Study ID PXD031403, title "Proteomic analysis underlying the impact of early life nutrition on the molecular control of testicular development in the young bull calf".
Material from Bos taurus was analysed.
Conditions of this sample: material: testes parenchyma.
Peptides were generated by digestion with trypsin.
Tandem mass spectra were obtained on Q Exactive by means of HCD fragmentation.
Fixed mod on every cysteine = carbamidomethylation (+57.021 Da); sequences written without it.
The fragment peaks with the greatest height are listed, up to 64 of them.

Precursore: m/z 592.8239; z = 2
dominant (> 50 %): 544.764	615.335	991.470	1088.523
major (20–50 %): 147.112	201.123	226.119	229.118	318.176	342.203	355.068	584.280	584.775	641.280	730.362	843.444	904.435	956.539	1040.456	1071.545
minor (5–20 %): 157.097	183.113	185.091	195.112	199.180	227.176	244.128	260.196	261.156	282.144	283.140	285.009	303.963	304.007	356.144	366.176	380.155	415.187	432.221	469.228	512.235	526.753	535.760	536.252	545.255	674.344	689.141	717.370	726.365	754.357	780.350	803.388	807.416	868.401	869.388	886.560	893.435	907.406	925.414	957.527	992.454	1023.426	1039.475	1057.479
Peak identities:
615.34,y5
229.12,b2
843.44,y7
1071.55,y9
730.36,y6
201.12,a2
147.11,y1
956.54,y8
342.20,b3
260.20,y2
469.23,internal PEEL
356.14,internal PEE
Ranking: {"IDILDPEELK": 0.99}
Modified residues: none; Chemical formula: C53H89N11O19; Explained intensity: 30%; Cleavages seen: 7 of 9; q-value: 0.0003; Measured neutral mass: 1183.633 Da; Residues the ladder does not order: P6-E8